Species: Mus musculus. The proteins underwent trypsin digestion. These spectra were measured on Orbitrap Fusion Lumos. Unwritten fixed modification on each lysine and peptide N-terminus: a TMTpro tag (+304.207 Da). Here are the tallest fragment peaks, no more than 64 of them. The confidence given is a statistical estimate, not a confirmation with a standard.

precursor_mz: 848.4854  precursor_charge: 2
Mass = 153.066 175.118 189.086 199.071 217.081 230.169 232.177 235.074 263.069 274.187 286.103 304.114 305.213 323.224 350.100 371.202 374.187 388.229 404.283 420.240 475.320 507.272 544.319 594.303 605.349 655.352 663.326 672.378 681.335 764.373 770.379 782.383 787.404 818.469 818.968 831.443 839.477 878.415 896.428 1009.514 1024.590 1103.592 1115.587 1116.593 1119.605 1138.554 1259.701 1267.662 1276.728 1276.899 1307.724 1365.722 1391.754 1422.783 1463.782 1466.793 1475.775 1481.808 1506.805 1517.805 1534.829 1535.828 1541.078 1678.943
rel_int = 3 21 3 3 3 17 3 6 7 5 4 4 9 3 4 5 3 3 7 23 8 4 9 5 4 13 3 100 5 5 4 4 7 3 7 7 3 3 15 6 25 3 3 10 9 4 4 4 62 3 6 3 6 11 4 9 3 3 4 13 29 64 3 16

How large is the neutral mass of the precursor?
Multiplying (m/z − 1.00728) by 2 gives a neutral mass of 1694.956 Da.

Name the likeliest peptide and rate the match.
  DGKDQGVNVR, 99%

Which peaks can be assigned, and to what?
175.12 (y1+) | 274.19 (y2+) | 305.21 (whole tag) | 371.20 (y3-NH3+) | 388.23 (y3+) | 420.24 (b1+) | 544.32 (y5+) | 655.35 (y6-NH3+) | 672.38 (y6+) | 770.38 (y7-NH3+) | 787.40 (y7+) | 839.48 (parent-H2O++) | 1024.59 (b4+) | 1259.70 (y9-NH3+) | 1276.73 (y9+) | 1422.78 (b8+)